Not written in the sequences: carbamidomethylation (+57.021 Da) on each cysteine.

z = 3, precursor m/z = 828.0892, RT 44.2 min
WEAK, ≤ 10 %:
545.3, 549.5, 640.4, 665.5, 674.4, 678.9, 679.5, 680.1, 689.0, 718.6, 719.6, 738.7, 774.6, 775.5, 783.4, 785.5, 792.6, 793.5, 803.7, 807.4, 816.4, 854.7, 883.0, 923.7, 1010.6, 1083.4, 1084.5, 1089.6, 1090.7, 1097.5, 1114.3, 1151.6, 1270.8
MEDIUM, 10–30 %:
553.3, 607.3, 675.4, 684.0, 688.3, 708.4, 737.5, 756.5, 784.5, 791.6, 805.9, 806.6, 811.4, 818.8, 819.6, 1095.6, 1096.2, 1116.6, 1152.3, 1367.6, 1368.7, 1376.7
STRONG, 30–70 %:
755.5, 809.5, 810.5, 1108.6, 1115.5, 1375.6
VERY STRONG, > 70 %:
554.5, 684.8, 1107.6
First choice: TGK[+6.0201]PEAQGGPWPYPSSQTQQAVR[+6.0201]
Conf.: 99%
Formula: C96[13C]12H164N32O35 | Mass error: +0.7 ppm | Matched intensity: 53% | Protein match: Disabled homolog 2 (Dab2, P98078) | Location: 354-376 | Observed mass: 2481.246 Da | Residues the ladder does not order: T1-K3, P4-Q7, G8-W11, P12-Y13, P14-Q17, Q19-V22
Fragment matches: 554.5 [y10²⁺], 607.3 [y5], 675.4 [y12-H2O²⁺], 684.8 [y12²⁺], 688.3 [b13²⁺], 708.4 [y6], 775.5 [y21³⁺ or b8], 883.0 [y16²⁺], 1089.6 [y10-H2O], 1095.6 [y20²⁺], 1097.5 [b11-H2O], 1107.6 [y10], 1108.6 [y10 iso1], 1115.5 [b11], 1116.6 [b11 iso1], 1151.6 [b22²⁺], 1367.6 [y12], 1368.7 [y12 iso1], 1375.6 [b13], 1376.7 [b13 iso1]

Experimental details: Sample from Mus musculus. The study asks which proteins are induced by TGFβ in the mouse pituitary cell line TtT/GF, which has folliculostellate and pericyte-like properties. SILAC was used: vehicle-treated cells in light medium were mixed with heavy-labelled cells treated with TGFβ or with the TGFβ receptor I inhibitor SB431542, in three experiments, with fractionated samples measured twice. Conditions of this sample: strain: TtT/GF; material: cultured cells; silac mix: vehicle (light) and SB431542 TGFβ receptor I inhibitor (heavy); fraction: fraction 20. The peptides come from proteins digested with trypsin. Source instrument: LTQ Orbitrap. Expect fragment mass errors of up to 0.5 m/z.